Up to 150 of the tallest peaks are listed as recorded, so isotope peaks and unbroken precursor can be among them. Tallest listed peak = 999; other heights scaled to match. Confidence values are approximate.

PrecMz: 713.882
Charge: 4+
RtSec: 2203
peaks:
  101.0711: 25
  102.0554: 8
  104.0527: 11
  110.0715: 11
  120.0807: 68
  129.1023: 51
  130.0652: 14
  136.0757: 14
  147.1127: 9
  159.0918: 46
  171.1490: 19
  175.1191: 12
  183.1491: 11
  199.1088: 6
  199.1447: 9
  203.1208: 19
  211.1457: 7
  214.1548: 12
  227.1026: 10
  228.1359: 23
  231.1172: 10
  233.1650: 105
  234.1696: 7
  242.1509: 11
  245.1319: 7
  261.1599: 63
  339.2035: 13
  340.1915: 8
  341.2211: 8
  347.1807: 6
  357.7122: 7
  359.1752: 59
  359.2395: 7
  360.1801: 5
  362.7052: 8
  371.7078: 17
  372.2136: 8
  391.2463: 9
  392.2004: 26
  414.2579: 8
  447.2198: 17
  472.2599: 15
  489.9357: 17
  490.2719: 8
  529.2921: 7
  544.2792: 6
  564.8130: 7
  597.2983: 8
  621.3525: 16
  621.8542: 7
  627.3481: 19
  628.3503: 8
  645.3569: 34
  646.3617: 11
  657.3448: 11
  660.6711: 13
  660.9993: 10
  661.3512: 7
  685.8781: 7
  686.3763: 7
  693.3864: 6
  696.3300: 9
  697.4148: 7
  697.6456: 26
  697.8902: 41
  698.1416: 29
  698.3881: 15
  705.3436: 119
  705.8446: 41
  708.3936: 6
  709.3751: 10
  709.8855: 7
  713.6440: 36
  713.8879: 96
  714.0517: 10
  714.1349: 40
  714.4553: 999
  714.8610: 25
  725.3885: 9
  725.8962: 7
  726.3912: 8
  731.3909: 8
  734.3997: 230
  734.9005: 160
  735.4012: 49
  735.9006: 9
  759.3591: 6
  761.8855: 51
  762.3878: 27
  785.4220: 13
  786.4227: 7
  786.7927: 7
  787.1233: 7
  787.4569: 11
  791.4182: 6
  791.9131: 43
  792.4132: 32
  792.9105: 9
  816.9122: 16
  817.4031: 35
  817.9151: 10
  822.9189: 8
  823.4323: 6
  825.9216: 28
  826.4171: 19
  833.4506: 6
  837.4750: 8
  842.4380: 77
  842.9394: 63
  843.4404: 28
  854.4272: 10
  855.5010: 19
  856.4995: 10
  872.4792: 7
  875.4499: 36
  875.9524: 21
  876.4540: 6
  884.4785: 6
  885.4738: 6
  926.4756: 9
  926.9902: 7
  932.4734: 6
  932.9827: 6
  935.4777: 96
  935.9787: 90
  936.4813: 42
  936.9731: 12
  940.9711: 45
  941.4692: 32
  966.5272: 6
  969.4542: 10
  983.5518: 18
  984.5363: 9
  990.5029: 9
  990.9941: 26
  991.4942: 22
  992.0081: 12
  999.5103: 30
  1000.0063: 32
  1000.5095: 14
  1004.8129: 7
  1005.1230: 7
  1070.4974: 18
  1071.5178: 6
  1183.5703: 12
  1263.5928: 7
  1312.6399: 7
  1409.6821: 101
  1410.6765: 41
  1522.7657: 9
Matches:
#1 VVKSSGSPLQWTDPELAGLIQEEGRR | confident
Modified residues: none | Chemical formula: C124H202N36O41 | Monoisotopic mass: 2851.4828 Da | Matched intensity: 34% | Backbone bonds with an ion: 13 of 25 | Species: Akkermansia muciniphila | Neutral mass: 2851.499 Da | Order not shown by the fragments: K3-S7, G18-R25
Ion assignments:
ion	m/z
Q immonium	101.0711
E immonium	102.0554
W immonium	159.0918
a2	171.1490
y1	175.1191
b2	199.1447
b5-H2O++	242.1509
int. PLQ	339.2035
b8-H2O++	362.7052
b8++	371.7078
y13+++	489.9357
y13+++ iso1	490.2719
y9++	529.2921
y10++	564.8130
y11++	621.3525
y11++ iso1	621.8542
b7-H2O	627.3481
b7-H2O iso1	628.3503
b7	645.3569
b7 iso1	646.3617
y12++	685.8781
y12++ iso1	686.3763
precursor-H2O++++	709.3751
b8-NH3	725.3885
b8-NH3 iso1	726.3912
y13++	734.3997
y13++ iso1	734.9005
y13++ iso2	735.4012
y13++ iso3	735.9006
y14++	791.9131
y14++ iso1	792.4132
y14++ iso2	792.9105
y15++	842.4380
y15++ iso1	842.9394
y15++ iso2	843.4404
b16-NH3++	854.4272
b9	855.5010
b9 iso1	856.4995
y16-H2O++	926.4756
y16++	935.4777
y16++ iso1	935.9787
y16++ iso2	936.4813
b10-NH3	966.5272
b10	983.5518
y17-H2O++	990.5029
y17-NH3++	990.9941
y17-NH3++ iso1	991.4942
y17++	999.5103
y17++ iso1	1000.0063
y17++ iso2	1000.5095
Probably co-isolated: FIMVQLPELTDEKSEAYK, charge 3, m/z 714.37; its peaks: y1 147.1127, b2 261.1599, b3 392.2004, y8 969.4542, y9 1070.4974, y12 1409.6821, y13 1522.7657

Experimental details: The material is from Akkermansia muciniphila ATCC BAA-835. Experimental condition: strain: MucT (ATCC BAA-835); material: cells; medium: basal medium; treatment: vehicle control; time: 21 h. Cleaved with trypsin. Precursors were fragmented using HCD; instrument: Orbitrap Exploris 480.